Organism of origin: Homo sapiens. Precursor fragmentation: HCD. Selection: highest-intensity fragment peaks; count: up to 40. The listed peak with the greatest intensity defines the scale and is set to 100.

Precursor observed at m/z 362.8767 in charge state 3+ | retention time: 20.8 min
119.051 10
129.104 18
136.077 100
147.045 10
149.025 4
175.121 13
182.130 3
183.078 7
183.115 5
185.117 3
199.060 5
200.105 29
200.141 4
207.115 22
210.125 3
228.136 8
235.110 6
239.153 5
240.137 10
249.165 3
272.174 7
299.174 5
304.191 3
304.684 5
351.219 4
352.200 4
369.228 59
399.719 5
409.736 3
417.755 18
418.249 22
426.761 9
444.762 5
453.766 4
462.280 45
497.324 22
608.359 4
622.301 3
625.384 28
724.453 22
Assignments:
  175.121 y(1)
  272.174 y(2)
  369.228 y(3)
  185.117 y(3)^2+
  497.324 y(4)
  249.165 y(4)^2+
  625.384 y(5)
  724.453 y(6)
  426.761 y(7)^2+
  462.280 y(8)^2+
  235.110 b(2)
  351.219 y(3)-18
  352.200 y(3)-17
  608.359 y(5)-17
  304.684 y(5)-17^2+
  418.249 y(7)-17^2+
  453.766 y(8)-17^2+
  399.719 b(7)-17^2+
  207.115 a(2)
  200.105 internal AQ
  200.141 internal QV-28
  228.136 internal QV
  299.174 internal AQV
  136.077 imm. Y
Call: YAQVQKPPR 99%
Elemental formula: C49H79N15O13
Precursor mass error: +9.3 ppm
Source protein: Cadherin-5 (CDH5, P33151)
Position in protein: 685-693
Order not fixed by the main ion series: none